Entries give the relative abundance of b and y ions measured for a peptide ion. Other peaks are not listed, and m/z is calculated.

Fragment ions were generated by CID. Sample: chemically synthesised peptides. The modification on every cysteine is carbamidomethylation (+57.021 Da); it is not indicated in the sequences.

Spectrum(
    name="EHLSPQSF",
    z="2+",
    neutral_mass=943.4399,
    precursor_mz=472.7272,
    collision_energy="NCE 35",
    mz=np.array([166.09, 253.12, 267.11, 346.67, 380.19, 381.18, 390.19, 408.21, 467.22, 478.23, 564.28, 565.26, 678.35, 692.34, 779.37, 815.40]),
    height=np.array([49, 78, 9, 4, 18, 23, 50, 53, 12, 6, 2, 11, 3, 100, 63, 8]),
    label=["y1", "y2", "b2", "b6²⁺", "b3", "y3", "b7²⁺", "y7²⁺", "b4", "y4", "b5", "y5", "y6", "b6", "b7", "y7"]
)

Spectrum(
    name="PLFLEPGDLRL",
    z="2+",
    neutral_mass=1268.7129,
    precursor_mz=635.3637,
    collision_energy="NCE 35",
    mz=np.array([211.14, 288.20, 358.21, 401.29, 471.30, 516.31, 530.30, 569.82, 573.34, 586.84, 600.34, 670.39, 697.39, 754.41, 799.43, 869.44, 912.51, 1059.58, 1172.67]),
    height=np.array([8, 4, 17, 32, 10, 1, 2, 12, 4, 1, 55, 100, 2, 1, 31, 21, 21, 29, 2]),
    label=["b2", "y2", "b3", "y3", "b4", "y4", "y9²⁺", "b10²⁺", "y5", "y10²⁺", "b5", "y6", "b6", "b7", "y7", "b8", "y8", "y9", "y10"]
)

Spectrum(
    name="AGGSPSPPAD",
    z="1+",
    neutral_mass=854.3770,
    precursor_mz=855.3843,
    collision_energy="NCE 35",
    mz=np.array([302.13, 399.19, 457.20, 486.22, 554.26, 583.27, 651.31, 670.30, 722.35, 727.33]),
    height=np.array([7, 100, 1, 1, 2, 37, 1, 4, 18, 3]),
    label=["y3", "y4", "b6", "y5", "b7", "y6", "b8", "y7", "b9", "y8"]
)

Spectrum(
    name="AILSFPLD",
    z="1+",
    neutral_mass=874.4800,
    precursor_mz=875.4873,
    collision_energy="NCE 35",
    mz=np.array([298.21, 344.18, 385.24, 491.25, 532.31, 578.28, 629.37, 691.37, 742.45]),
    height=np.array([4, 100, 4, 33, 73, 21, 10, 23, 20]),
    label=["b3", "y3", "b4", "y4", "b5", "y5", "b6", "y6", "b7"]
)

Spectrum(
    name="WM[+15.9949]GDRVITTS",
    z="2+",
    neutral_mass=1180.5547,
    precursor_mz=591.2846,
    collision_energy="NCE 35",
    mz=np.array([207.10, 308.15, 334.12, 381.17, 421.23, 424.73, 437.72, 488.24, 498.24, 506.17, 520.30, 538.76, 662.27, 676.40, 761.34, 791.43, 848.45, 874.42, 975.47, 995.48]),
    height=np.array([13, 17, 19, 2, 4, 4, 8, 46, 4, 8, 6, 10, 4, 8, 15, 6, 69, 100, 31, 6]),
    label=["y2", "y3", "b2", "b6²⁺", "y4", "y8²⁺", "b7²⁺", "b8²⁺", "y9²⁺", "b4", "y5", "b9²⁺", "b5", "y6", "b6", "y7", "y8", "b7", "b8", "y9"]
)

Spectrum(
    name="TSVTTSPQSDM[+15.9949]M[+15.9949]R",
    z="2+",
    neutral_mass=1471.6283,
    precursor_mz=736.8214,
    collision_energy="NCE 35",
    mz=np.array([288.16, 322.15, 389.20, 448.68, 469.19, 490.25, 492.20, 542.72, 577.28, 584.22, 593.25, 642.78, 671.25, 686.30, 799.31, 802.39, 889.43, 896.36, 983.39, 1004.45, 1084.44, 1185.49, 1298.52]),
    height=np.array([1, 1, 5, 5, 5, 3, 2, 6, 8, 6, 27, 18, 12, 3, 2, 3, 1, 100, 53, 3, 21, 14, 1]),
    label=["b3", "y2", "b4", "y7²⁺", "y3", "b5", "y8²⁺", "y9²⁺", "b6", "y4", "y10²⁺", "y11²⁺", "y5", "y12²⁺", "y6", "b8", "b9", "y7", "y8", "b10", "y9", "y10", "b12"]
)

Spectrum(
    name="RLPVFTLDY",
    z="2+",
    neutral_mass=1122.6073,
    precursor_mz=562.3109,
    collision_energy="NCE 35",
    mz=np.array([182.08, 270.19, 297.11, 357.72, 410.19, 414.26, 466.31, 471.77, 511.24, 613.38, 658.31, 714.43, 827.51, 854.43, 942.54]),
    height=np.array([29, 11, 74, 8, 16, 16, 48, 96, 30, 53, 29, 44, 100, 12, 93]),
    label=["y1", "b2", "y2", "b6²⁺", "y3", "b7²⁺", "b4", "b8²⁺", "y4", "b5", "y5", "b6", "b7", "y7", "b8"]
)

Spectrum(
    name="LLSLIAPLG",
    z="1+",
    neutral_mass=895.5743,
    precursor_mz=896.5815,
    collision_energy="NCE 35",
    mz=np.array([286.18, 314.21, 357.21, 427.29, 470.30, 540.38, 583.38, 611.41, 670.41, 708.47, 821.55]),
    height=np.array([5, 3, 14, 5, 8, 12, 17, 100, 4, 10, 35]),
    label=["y3", "b3", "y4", "b4", "y5", "b5", "y6", "b6", "y7", "b7", "b8"]
)

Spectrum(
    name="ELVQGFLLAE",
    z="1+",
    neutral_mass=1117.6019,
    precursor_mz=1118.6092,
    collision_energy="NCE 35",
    mz=np.array([592.33, 649.36, 674.35, 777.41, 787.43, 876.48, 900.52, 971.56, 989.57]),
    height=np.array([1, 4, 9, 14, 30, 4, 68, 100, 2]),
    label=["y5", "y6", "b6", "y7", "b7", "y8", "b8", "b9", "y9"]
)